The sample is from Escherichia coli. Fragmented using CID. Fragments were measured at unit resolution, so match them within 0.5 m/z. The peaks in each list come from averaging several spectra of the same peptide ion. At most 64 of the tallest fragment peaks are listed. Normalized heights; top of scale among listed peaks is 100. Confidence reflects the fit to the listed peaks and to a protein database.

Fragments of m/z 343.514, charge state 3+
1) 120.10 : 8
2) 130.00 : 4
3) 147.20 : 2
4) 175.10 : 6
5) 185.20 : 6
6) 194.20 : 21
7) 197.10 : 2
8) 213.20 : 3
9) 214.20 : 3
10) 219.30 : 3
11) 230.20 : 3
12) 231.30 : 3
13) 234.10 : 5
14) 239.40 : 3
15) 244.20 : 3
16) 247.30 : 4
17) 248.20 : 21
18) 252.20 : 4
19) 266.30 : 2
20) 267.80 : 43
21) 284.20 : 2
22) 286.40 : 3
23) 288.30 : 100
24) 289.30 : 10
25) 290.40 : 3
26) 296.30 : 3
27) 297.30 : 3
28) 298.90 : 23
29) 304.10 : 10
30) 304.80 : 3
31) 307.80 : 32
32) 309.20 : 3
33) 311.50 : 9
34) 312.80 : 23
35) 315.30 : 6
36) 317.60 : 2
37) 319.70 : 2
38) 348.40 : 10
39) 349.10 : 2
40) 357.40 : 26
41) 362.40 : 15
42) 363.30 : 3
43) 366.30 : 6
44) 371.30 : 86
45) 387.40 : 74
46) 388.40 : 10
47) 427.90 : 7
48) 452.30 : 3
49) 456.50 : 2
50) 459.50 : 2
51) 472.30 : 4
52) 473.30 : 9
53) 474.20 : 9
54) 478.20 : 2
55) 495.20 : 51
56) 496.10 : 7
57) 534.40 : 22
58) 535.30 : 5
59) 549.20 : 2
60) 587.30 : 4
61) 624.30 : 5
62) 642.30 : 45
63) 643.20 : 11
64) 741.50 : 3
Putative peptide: NHGGEFVLR
Posterior probability: 99%
PTMs: none
Formula: C45H69N15O13
Bonds covered: 7 of 8
Protein match: Glutamate--tRNA ligase (gltX, P04805)
Protein's organism: Escherichia coli
Residues whose order the peaks leave open: N1-H2
Fragment annotation: 288.30 y2, 387.40 y3, 194.20 y3(2+), 534.40 y4, 267.80 y4(2+), 252.20 b2, 309.20 b3, 366.30 b4, 495.20 b5, 248.20 b5(2+), 642.30 b6, 741.50 b7, 371.30 b7(2+), 427.90 b8(2+), 234.10 b2-H2O, 624.30 b6-H2O, 312.80 b6-H2O(2+), 362.40 b7-H2O(2+), 120.10 imm(F), 388.40 y3 isotope, 496.10 b5 isotope, 535.30 y4 isotope, 643.20 b6 isotope